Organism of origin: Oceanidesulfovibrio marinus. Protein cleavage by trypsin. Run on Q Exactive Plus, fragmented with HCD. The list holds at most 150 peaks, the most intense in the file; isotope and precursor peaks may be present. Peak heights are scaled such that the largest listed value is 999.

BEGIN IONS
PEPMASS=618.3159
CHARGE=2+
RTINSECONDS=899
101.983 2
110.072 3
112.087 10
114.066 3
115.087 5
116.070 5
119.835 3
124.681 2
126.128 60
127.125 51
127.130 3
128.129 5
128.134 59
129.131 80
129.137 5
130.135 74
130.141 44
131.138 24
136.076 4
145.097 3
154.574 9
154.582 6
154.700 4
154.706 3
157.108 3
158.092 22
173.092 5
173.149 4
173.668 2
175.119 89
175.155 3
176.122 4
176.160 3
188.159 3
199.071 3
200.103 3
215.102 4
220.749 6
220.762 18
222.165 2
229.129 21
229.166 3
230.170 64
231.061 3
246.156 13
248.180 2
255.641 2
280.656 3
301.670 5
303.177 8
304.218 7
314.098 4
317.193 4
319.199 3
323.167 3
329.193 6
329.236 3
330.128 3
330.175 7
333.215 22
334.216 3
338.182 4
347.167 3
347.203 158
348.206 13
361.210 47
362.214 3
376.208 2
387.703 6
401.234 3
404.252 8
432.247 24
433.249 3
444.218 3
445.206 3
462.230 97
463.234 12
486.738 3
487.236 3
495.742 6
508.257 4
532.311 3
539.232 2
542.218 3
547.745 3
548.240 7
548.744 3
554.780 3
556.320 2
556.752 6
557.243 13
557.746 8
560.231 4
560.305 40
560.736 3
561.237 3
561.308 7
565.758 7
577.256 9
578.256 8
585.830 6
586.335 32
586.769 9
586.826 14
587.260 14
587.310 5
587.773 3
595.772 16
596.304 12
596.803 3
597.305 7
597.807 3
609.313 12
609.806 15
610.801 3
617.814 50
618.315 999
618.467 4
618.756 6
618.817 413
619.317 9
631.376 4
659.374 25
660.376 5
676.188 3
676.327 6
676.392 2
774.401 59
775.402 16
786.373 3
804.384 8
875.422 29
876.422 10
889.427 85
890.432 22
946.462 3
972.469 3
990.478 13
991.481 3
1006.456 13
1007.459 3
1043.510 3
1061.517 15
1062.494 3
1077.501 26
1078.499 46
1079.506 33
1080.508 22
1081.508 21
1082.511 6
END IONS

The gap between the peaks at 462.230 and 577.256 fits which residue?
The gap equals 115.026 and corresponds to aspartate (D), which has a residue mass of 115.027.

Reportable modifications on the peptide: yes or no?
Yes. The peptide carries the following: a TMT 6/10/11-plex tag on the N-terminus.

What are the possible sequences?
(tmt)-MAQVDDTAR
Confidence in the match: 0.99

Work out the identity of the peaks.
imm. R-NH3 = 112.087, reporter ion = 126.128, reporter ion = 127.125, reporter ion = 127.130, reporter ion = 128.129, reporter ion = 128.134, reporter ion = 129.131, reporter ion = 129.137, reporter ion = 130.135, reporter ion = 130.141, reporter ion = 131.138, internal-TA-CO = 145.097, y1-H2O = 157.108, y1-NH3 = 158.092, internal-TA = 173.092, y1 = 175.119, y1 13C = 176.122, internal-AQ = 200.103, internal-VD = 215.102, y2-NH3 = 229.129, tag ion = 230.170, internal-DD = 231.061, y2 = 246.156, y3-H2O = 329.193, internal-VDD = 330.128, y3-NH3 = 330.175, a1 = 333.215, a1 13C = 334.216, y3 = 347.203, y3 13C = 348.206, b1 = 361.210, b1 13C = 362.214, a2 = 404.252, b2 = 432.247, b2 13C = 433.249, y4-H2O = 444.218, y4-NH3 = 445.206, y4 = 462.230, y4 13C = 463.234, a3 = 532.311, y5-NH3 = 560.231, b3 = 560.305, y5-NH3 13C = 561.237, b3 13C = 561.308, y5 = 577.256, prec-H2O++ = 609.313, prec-NH3++ = 609.806, prec++ = 618.315, prec++ 13C = 618.817, prec++ 13C2 = 619.317, a4 = 631.376, b4 = 659.374, b4 13C = 660.376, y6 = 676.327, b5 = 774.401, b5 13C = 775.402, y7-H2O = 786.373, y7 = 804.384, y8 = 875.422, y8 13C = 876.422, b6 = 889.427, b6 13C = 890.432, b7-H2O = 972.469, b7 = 990.478, b7 13C = 991.481, b8-H2O = 1043.510, b8 = 1061.517

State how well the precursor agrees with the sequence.
m/z (calc) = 618.3162; error = -0.5 ppm.